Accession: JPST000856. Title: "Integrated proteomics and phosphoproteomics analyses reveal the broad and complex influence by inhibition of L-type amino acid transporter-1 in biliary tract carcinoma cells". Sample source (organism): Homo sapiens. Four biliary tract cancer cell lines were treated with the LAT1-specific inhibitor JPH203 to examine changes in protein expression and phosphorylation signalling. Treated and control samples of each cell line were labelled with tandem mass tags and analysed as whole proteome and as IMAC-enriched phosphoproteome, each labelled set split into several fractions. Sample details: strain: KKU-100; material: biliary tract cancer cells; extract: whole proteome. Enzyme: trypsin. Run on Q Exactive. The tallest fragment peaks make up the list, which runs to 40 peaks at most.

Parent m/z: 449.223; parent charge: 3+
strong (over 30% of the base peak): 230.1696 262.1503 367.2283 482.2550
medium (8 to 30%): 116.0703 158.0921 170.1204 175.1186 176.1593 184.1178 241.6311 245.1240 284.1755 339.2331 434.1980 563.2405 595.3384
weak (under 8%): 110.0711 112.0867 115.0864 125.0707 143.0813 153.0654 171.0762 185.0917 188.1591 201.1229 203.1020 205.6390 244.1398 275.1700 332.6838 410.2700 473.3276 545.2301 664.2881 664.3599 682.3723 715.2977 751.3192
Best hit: (tmt)-HDLSTEGDSR
Confidence: high
Other contenders: -
Molecular formula: C51[13C]4H89N16[15N]O22; Share of listed intensity explained: 81%; Bond coverage: 8 of 9; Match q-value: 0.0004; Species: Homo sapiens; Observed mass: 1344.647 Da
Ions assigned:
mz,ion
110.0711,immonium H
112.0867,immonium R-NH3
158.0921,y(1)-NH3
175.1186,y(1)
184.1178,b(1)²⁺
201.1229,int(LS)
230.1696,whole tag
241.6311,b(2)²⁺
244.1398,y(2)-H2O
245.1240,y(2)-NH3
262.1503,y(2)
332.6838,b(4)-H2O²⁺
339.2331,a(1)
367.2283,b(1)
434.1980,y(4)
482.2550,b(2)
545.2301,y(5)-H2O
563.2405,y(5)
595.3384,b(3)
664.2881,y(6)
664.3599,b(4)-H2O
682.3723,b(4)
751.3192,y(7)